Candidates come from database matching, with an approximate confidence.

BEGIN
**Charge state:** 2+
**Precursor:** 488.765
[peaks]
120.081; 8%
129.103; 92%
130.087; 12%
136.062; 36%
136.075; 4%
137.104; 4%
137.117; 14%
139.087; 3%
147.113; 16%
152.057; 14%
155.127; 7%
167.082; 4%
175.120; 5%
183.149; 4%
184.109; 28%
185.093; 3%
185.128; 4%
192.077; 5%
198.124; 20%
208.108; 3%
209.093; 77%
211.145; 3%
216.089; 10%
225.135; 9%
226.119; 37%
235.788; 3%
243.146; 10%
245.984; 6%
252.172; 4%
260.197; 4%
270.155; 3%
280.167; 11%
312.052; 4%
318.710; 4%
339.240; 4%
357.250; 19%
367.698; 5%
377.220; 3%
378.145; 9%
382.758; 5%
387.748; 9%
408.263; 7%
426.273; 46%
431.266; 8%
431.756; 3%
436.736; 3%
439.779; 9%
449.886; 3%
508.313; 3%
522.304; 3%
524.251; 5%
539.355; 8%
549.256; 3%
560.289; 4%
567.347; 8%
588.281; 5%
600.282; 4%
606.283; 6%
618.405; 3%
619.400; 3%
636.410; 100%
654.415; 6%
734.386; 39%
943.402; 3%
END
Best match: NKPLS(+79.97)PIK (99%)
Mods: phosphorylation on S5
Source protein: Replication factor C subunit 1 (RFC1, P35251)
Position in protein: 152-159
Precursor neutral mass: 975.515 Da
Order taken from the database: N1-K2, P3-L4
Matched peaks: 129.10 y1-H2O | 130.09 y1-NH3 | 147.11 y1 | 183.15 PL-CO internal | 211.15 PL internal | 225.14 b2-H2O | 226.12 b2-NH3 | 243.15 b2 | 260.20 y2 | 318.71 y6-H3PO4²⁺ | 339.24 y3-H2O | 357.25 y3 | 367.70 y6²⁺ | 378.15 PLS(+79.97) internal | 382.76 y7-H3PO4²⁺ | 426.27 y4-H3PO4 | 439.78 parent-H3PO4²⁺ | 522.30 b5-H3PO4 | 524.25 y4 | 539.36 y5-H3PO4 | 588.28 PLS(+79.97)PI internal | 636.41 y6-H3PO4 | 734.39 y6

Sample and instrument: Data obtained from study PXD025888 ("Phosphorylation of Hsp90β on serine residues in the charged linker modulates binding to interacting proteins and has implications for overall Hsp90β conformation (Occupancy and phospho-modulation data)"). Sample origin: Homo sapiens. Recorded on Orbitrap Fusion.